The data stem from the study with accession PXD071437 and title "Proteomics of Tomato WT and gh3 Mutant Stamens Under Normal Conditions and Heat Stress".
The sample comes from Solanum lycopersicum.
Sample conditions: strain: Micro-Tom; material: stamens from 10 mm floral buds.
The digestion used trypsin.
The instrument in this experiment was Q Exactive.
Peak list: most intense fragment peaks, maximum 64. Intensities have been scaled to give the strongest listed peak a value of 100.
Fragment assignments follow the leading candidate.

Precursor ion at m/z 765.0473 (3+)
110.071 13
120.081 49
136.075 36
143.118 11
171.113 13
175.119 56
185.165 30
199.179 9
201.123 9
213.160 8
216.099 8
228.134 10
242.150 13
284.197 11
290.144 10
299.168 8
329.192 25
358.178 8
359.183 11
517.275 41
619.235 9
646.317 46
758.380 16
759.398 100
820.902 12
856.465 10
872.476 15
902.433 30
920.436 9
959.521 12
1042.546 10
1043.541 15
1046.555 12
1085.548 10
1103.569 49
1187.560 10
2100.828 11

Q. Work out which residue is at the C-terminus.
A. Arginine (R).

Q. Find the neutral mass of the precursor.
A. 2292.120 Da, the result of (m/z minus 1.00728) times 3.

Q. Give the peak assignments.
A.
y1 +R: 175.119
y2 +D: 290.144
y4 +NI: 517.275
y5 +E: 646.317
y6 +L: 759.398
y7 +L: 872.476
y8 +S: 959.521
y9 +S: 1046.555
y10 +G: 1103.569
b2 +GL: 171.113
b3 +I: 284.197
y10-H2O: 1085.548
b9-NH3: 902.433
a2: 143.118
int(SL): 201.123
int(QS): 216.099
int(NI): 228.134
int(IQ): 242.150
imm. Y: 136.075

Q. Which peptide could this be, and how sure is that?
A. GLIQSAYDAEAAGSSLLENIDR (99%)

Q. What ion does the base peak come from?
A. Peak at m/z 759.398, assigned y6: the last 6 residues (LENIDR), charge 1+.

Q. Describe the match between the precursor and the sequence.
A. The expected m/z is 765.0484, making the error -1.4 ppm.